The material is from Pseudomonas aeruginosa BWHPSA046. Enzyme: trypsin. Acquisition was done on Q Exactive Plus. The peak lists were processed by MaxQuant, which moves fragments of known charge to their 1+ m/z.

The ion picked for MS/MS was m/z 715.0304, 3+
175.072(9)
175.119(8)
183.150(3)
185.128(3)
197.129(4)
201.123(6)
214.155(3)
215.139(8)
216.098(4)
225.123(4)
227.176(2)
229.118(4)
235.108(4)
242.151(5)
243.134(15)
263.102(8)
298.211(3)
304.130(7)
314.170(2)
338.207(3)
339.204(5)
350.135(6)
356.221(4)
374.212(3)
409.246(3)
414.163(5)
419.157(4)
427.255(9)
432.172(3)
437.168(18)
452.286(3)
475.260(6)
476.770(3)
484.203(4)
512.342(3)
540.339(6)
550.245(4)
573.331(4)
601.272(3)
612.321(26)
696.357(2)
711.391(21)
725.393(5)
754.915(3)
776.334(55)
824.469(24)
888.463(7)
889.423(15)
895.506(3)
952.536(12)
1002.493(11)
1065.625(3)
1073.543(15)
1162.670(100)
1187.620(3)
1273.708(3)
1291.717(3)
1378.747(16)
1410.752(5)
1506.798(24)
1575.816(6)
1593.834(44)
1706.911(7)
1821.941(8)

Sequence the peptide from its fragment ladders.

Converting the precursor at m/z 715.0304 (3+) to neutral mass gives 2142.069 Da.

Beginning at water plus a proton (19.018), read the y ions from the C-terminus:
y1 175.119: +156.101 = R
y3 374.212: +199.093 = a gap that fits A + Q (order open)
y4 475.260: +101.048 = T
y5 612.321: +137.061 = H
y6 711.391: +99.070 = V
y7 824.469: +113.078 = L/I
y8 952.536: +128.067 = Q
y9 1065.625: +113.089 = L/I
y10 1162.670: +97.045 = P
y11 1291.717: +129.047 = E
y12 1378.747: +87.030 = S
y ion 1506.798: +128.051 = a gap that fits Q, or A + G (order open)
y ion 1593.834: +87.036 = S
y ion 1706.911: +113.077 = L/I
y ion 1821.941: +115.030 = D
Delta (MH+ - last y): 321.14 = a gap, left open

b fragments, read from the N-terminus, starting with one proton (1.007):
b2 175.072: +174.065 = a gap consistent with S + S
b4 437.168: +262.096 = a gap that fits D + F, or M + M (order open)
b5 550.245: +113.077 = L/I

Across the two ladders, b 175.072 to the complement of y 1821.941: 147.07 = F

These singly charged ions give only part of the sequence: <gap 174.065>FDLS<gap 128.051>SEPLQLVHT<gap 199.093>R. Any L could be I.

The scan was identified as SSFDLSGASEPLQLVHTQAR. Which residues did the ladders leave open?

SS weighs 174.064, for the gap of 174.065.
GA weighs 128.059, for the gap of 128.051.
QA weighs 199.096, for the gap of 199.093.
The peptide's calculated mass is 2142.071 Da.

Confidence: 0.99
Fragment annotation: 175.12 is y1, 374.21 is y3, 475.26 is y4, 612.32 is y5, 711.39 is y6, 824.47 is y7, 952.54 is y8, 476.77 is y8²⁺, 1065.63 is y9, 1162.67 is y10, 1291.72 is y11, 1378.75 is y12, 725.39 is y13²⁺, 1506.80 is y14, 1593.83 is y15, 1706.91 is y16, 1821.94 is y17, 175.07 is b2, 437.17 is b4, 550.25 is b5, 573.33 is y10-NH3²⁺, 1273.71 is y11-H2O, 1575.82 is y15-H2O, 304.13 is b3-H2O, 419.16 is b4-H2O, 201.12 is internal LS, 214.16 is internal LQ-CO, 216.10 is internal SGA, 229.12 is internal DL, 235.11 is internal SF, 242.15 is internal LQ, 263.10 is internal FD, 339.20 is internal PLQ, 350.14 is internal SFD, 452.29 is internal PLQL